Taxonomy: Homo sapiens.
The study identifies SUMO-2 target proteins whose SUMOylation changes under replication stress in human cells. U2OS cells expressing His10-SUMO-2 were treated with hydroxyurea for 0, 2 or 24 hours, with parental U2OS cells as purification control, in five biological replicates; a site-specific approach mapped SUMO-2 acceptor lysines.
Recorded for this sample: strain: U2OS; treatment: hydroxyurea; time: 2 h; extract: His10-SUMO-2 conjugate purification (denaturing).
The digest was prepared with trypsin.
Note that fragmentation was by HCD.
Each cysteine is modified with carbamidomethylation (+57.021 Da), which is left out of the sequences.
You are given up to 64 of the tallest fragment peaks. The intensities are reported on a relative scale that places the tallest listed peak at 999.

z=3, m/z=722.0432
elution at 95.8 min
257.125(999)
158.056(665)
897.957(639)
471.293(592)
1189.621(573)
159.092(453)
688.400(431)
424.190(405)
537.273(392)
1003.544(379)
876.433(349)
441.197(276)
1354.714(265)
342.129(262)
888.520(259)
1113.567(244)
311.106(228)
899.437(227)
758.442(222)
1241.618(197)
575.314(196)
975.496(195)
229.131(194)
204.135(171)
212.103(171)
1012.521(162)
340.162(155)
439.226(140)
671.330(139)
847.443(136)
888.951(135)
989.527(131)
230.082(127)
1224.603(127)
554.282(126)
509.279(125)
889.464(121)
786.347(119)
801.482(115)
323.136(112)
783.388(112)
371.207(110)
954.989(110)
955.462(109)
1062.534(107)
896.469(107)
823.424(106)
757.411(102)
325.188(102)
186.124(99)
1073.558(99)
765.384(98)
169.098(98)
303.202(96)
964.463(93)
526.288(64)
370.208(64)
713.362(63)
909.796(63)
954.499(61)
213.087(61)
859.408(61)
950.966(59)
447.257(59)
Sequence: [Carbamyl]-NVIPDEVLQTLLDHYSHK
Confidence in the match: firm, 99%
Modified residues: carbamylation on the N-terminus
Monoisotopic mass: 2163.0960 Da
Species: Homo sapiens
Peak identities: 371.207 -> y3+; 671.330 -> y5+; 786.347 -> y6+; 899.437 -> y7+; 1012.521 -> y8+; 1113.567 -> y9+; 1241.618 -> y10+; 1354.714 -> y11+; 897.957 -> y15++; 954.499 -> y16++; 158.056 -> b1+; 257.125 -> b2+; 370.208 -> b3+; 1224.603 -> y10-NH3+; 888.951 -> b15-NH3++; 229.131 -> a2+; 342.129 -> internal PDE; 441.197 -> internal PDEV; 554.282 -> internal PDEVL
Probably mixed in: YM[Oxidation]LLPNQVWDSIIQQATK, 3+, precursor 722.04. Ions: 311.106 -> b2+; 424.190 -> b3+; 447.257 -> y4+; 537.273 -> b4+; 575.314 -> y5+; 688.400 -> y6+; 801.482 -> y7+; 876.433 -> b7+; 888.520 -> y8+; 975.496 -> b8+; 1003.544 -> y9+; 1189.621 -> y10+